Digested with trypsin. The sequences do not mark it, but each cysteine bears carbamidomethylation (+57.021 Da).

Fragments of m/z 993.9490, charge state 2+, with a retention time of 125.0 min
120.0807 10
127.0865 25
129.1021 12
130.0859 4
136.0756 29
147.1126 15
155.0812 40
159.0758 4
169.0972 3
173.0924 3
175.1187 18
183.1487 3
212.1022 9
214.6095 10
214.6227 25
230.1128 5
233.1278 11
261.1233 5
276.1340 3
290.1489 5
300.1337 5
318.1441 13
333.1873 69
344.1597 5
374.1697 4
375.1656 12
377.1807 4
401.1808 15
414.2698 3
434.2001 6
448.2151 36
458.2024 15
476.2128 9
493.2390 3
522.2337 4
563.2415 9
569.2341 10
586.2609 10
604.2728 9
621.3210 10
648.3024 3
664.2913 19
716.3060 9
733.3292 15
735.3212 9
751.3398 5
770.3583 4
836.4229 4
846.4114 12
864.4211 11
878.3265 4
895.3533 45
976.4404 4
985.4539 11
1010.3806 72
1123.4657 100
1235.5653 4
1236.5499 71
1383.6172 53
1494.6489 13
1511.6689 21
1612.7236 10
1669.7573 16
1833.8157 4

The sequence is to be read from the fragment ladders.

The precursor has m/z 993.9490 and charge 2+, which gives a neutral mass of 1985.883 Da.

Beginning at water plus a proton (19.018), read the y ions from the C-terminus:
y1 175.1187: +156.1009 = R
y3 333.1873: +158.0686 = a gap that fits A + S, or G + T (order open)
y4 448.2151: +115.0278 = tentatively D
y5 563.2415: +115.0264 = D
y6 664.2913: +101.0498 = T
y7 735.3212: +71.0299 = A
y8 895.3533: +160.0321 = C(+57.02)
y9 1010.3806: +115.0273 = D
y10 1123.4657: +113.0851 = L/I
y11 1236.5499: +113.0842 = L/I
y12 1383.6172: +147.0673 = F
y13 1511.6689: +128.0517 = Q
y14 1612.7236: +101.0547 = T
y15 1669.7573: +57.0337 = G
Whole peptide (MH+) minus the last y ion: 317.13 = a gap that fits M + W (order open)

b ions: N-terminus first, starting mass one proton (1.007):
b2 155.0812: +154.0739 = a gap that fits G + P (order open)
b3 318.1441: +163.0629 = Y
b4 375.1656: +57.0215 = G
b5 476.2128: +101.0472 = T
b6 604.2728: +128.0600 = Q
b7 751.3398: +147.0670 = F
b8 864.4211: +113.0813 = L/I

The steps fix [gap 154.0739]YGTQFLLDCATD[gap 115.0278][gap 158.0686]R, where a mass stands for residues that they leave open. Each L may be isoleucine.

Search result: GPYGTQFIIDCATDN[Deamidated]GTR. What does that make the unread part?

The gap of 154.0739 is GP, calculated 154.074.
The gap of 115.0278 is N[Deamidated], calculated 115.027.
The gap of 158.0686 is GT, calculated 158.069.
Peptide mass: 1985.879 Da (calculated).

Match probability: 99%
Assigned peaks: 175.1187 -> y1 | 333.1873 -> y3 | 448.2151 -> y4 | 563.2415 -> y5 | 664.2913 -> y6 | 735.3212 -> y7 | 895.3533 -> y8 | 1010.3806 -> y9 | 1123.4657 -> y10 | 1236.5499 -> y11 | 1383.6172 -> y12 | 1511.6689 -> y13 | 1612.7236 -> y14 | 1669.7573 -> y15 | 155.0812 -> b2 | 318.1441 -> b3 | 375.1656 -> b4 | 476.2128 -> b5 | 604.2728 -> b6 | 751.3398 -> b7 | 864.4211 -> b8 | 878.3265 -> y8-NH3 | 1494.6489 -> y13-NH3 | 300.1337 -> b3-H2O | 458.2024 -> b5-H2O | 586.2609 -> b6-H2O | 733.3292 -> b7-H2O | 846.4114 -> b8-H2O | 127.0865 -> a2 | 290.1489 -> a3 | 836.4229 -> a8 | 159.0758 -> internal GT | 173.0924 -> internal AT | 212.1022 -> internal TQ-H2O | 230.1128 -> internal TQ | 233.1278 -> internal PY-CO | 261.1233 -> internal PY | 276.1340 -> internal QF | 377.1807 -> internal TQF | 434.2001 -> internal GTQF | 120.0807 -> immonium F | 136.0756 -> immonium Y